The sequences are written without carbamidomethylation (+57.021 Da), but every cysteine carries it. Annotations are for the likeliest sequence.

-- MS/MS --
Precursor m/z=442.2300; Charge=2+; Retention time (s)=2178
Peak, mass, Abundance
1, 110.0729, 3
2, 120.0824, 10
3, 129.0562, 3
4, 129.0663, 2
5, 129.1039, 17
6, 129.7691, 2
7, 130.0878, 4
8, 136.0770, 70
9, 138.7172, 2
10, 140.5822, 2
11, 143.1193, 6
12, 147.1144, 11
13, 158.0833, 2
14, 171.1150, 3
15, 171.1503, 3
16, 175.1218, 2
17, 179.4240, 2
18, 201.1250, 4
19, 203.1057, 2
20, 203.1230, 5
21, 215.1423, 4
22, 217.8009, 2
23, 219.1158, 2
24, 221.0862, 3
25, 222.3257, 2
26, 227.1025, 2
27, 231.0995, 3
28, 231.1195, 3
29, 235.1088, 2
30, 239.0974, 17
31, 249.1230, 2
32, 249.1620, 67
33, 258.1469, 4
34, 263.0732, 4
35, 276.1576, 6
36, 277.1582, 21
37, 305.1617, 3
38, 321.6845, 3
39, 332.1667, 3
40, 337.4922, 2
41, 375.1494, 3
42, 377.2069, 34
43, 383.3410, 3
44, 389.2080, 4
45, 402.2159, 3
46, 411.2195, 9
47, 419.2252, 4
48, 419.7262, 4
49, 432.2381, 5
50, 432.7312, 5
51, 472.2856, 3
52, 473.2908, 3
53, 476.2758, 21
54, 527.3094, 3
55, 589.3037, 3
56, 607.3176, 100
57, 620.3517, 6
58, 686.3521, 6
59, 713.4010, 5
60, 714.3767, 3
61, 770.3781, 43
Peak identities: y1 (147.1144), y2 (276.1576), y3 (377.2069), y4 (476.2758), y5 (607.3176), y6 (770.3781), b2 (277.1582), y1-H2O (129.1039), y1-NH3 (130.0878), y2-H2O (258.1469), y5-H2O (589.3037), a2 (249.1620), int VT (201.1250), int TE-CO (203.1057), int MV-CO (203.1230), int TE (231.0995), int MV (231.1195), int MVT (332.1667), immonium Y (136.0770)
Rank 1: LYMVTEK (90%)
Modified residues: none
Molecular formula: C40H66N8O12S
Calculated monoisotopic mass: 882.4521 Da
Mass error: -7.5 ppm
Matched intensity: 73%
Cleavages seen: 6 of 6
Source protein: Intraflagellar transport protein 81 homolog (IFT81, Q8WYA0)
Protein positions: 274-280
Order not shown by the fragments: none

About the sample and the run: Sampled organism(s): Homo sapiens. The fragmentation method was HCD.